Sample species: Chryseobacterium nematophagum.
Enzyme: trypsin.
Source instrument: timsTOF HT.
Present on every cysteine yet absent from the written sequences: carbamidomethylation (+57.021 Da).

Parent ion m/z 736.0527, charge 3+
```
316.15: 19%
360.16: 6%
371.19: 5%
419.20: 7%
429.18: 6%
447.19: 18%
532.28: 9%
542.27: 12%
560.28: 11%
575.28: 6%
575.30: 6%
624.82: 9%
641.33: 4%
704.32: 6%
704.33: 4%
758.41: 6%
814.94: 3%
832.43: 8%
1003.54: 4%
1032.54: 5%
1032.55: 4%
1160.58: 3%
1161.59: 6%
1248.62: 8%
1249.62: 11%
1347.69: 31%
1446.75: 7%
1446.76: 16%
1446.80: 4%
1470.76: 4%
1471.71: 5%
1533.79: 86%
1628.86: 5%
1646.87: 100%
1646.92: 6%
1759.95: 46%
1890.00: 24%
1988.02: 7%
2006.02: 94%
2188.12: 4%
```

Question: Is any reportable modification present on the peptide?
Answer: No.

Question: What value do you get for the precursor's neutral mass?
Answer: The calculation (m/z − 1.00728) × 3 returns 2205.136 Da.

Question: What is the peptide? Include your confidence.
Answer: SIDMILSVVSESIKEGQSQR [near certain]

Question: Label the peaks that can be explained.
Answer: {"575.28": "y5", "704.33": "y6", "832.43": "y7", "1032.54": "y9", "1161.59": "y10", "1248.62": "y11", "624.82": "y11^2+", "1347.69": "y12", "1446.76": "y13", "1533.79": "y14", "1646.87": "y15", "1759.95": "y16", "2006.02": "y18", "316.15": "b3", "447.19": "b4", "560.28": "b5", "1628.86": "y15-H2O", "814.94": "y15-H2O^2+", "1988.02": "y18-H2O", "429.18": "b4-H2O", "542.27": "b5-H2O", "419.20": "a4", "532.28": "a5", "360.16": "internal-IDM", "1249.62": "y11 isotope"}

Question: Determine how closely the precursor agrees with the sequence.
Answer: A theoretical m/z of 736.0510 puts the error at +2.3 ppm.

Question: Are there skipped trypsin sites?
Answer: Yes: after K14 (1 in all).